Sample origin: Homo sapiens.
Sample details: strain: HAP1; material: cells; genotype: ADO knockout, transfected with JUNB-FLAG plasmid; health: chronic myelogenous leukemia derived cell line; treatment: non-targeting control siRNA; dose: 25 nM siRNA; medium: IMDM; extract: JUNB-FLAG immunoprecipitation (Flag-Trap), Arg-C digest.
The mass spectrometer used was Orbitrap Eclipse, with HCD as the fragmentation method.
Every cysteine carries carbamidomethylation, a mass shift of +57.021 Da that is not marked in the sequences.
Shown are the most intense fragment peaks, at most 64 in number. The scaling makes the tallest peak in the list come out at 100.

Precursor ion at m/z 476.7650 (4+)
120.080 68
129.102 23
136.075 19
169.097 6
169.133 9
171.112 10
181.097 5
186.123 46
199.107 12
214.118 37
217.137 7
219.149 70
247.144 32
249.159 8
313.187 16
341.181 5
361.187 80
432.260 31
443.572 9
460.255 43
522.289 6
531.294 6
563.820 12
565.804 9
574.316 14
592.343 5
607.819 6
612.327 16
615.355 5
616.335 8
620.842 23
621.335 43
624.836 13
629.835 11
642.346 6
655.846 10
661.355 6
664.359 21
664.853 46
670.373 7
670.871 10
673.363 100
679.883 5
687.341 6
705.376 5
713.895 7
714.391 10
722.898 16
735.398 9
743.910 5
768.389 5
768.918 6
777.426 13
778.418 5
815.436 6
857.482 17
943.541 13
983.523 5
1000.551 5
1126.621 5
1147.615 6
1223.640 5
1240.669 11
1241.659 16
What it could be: {"FVNVVPTFGKKKGPNANS": "confident"}
Formula: C87H138N24O24; Error: -0.4 ppm; Intensity explained: 66%; Bond coverage: 9 of 17; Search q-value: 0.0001; Organism: Homo sapiens; Observed mass: 1903.031 Da; Order not fixed by the main ion series: F1-V2, G9-K10, K12-S18
Fragment ions:
y13++ 673.363
b3 361.187
a2 219.149
F immonium 120.080
GK internal 186.123
y13-NH3++ 664.853
b4 460.255
VN internal 214.118
b2 247.144
a4 432.260
y13-H2O++ 664.359
y14++ 722.898
VNV internal 313.187
y11++ 574.316
y12++ 624.836
PT internal 199.107
y14-NH3++ 714.391
PT-CO internal 171.112
y11-NH3++ 565.804
y14-H2O++ 713.895
y7 687.341
y11 1147.615
PTFGK internal 531.294
y8 815.436
PT-H2O internal 181.097
y10-NH3 983.523
y10 1000.551